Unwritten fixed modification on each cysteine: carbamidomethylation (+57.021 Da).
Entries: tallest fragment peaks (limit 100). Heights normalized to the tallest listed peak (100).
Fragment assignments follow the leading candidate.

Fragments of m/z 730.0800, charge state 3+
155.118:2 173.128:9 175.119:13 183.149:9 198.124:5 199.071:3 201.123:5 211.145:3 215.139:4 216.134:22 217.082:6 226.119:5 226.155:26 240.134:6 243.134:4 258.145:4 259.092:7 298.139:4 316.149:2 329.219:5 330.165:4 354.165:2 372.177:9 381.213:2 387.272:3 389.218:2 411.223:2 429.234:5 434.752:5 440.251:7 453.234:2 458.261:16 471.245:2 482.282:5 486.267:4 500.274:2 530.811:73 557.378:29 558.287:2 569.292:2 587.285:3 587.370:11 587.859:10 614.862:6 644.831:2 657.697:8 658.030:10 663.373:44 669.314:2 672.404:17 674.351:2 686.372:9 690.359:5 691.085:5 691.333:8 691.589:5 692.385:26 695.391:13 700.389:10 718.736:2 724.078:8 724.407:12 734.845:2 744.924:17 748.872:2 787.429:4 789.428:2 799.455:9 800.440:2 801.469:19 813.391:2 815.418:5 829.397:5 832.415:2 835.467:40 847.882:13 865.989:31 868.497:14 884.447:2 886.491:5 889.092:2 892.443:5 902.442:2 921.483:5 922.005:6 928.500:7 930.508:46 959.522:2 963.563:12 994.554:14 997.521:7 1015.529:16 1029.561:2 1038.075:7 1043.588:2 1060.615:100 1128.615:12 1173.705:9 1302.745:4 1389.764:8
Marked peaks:
175.119,y1 +R
387.272,y3 +IV
557.378,y5 +GL
672.404,y6 +D
835.467,y7 +Y
963.563,y8 +K
482.282,y8²⁺
1060.615,y9 +P
530.811,y9²⁺
1173.705,y10 +I
1302.745,y11 +E
1389.764,y12 +S
695.391,y12²⁺
744.924,y13²⁺ +V
801.469,y14²⁺ +L
865.989,y15²⁺ +E
930.508,y16²⁺ +E
994.554,y17²⁺ +K
663.373,y17³⁺
1038.075,y18²⁺ +S
692.385,y18³⁺
201.123,b2 +LS
329.219,b3 +K
458.261,b4 +E
700.389,b6 +EL
799.455,b7 +V
886.491,b8 +S
1015.529,b9 +E
1128.615,b10 +I
1043.588,y9-NH3
1029.561,y18-NH3²⁺
440.251,b4-H2O
569.292,b5-H2O
997.521,b9-H2O
173.128,a2
724.078,precursor-H2O³⁺
724.407,precursor-NH3³⁺
183.149,int. IP-CO
198.124,int. SK-H2O
199.071,int. SE-H2O
211.145,int. IP
215.139,int. EL-CO
216.134,int. SK
217.082,int. SE
226.155,int. PK
240.134,int. KE-H2O
243.134,int. EL
258.145,int. KE
259.092,int. EE
298.139,int. VSE-H2O
316.149,int. VSE
330.165,int. SEI
354.165,int. EEL-H2O
372.177,int. EEL
389.218,int. PKY
429.234,int. ELVS
471.245,int. EELV
500.274,int. KEEL
674.351,int. PKYDGL
Potential peptides: {"LSKEELVSEIPKYDGLIVR": "99%"}
Mods: none
Theoretical neutral mass: 2187.2151 Da
Precursor error: +1.4 ppm
Backbone bonds with an ion: 16 of 18
Protein's organism: Nematostella vectensis
Measured neutral mass: 2187.218 Da

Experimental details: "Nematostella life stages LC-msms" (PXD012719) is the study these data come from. Material from Nematostella vectensis was analysed. The peptides result from digestion with trypsin. Acquisition: HCD on Q Exactive.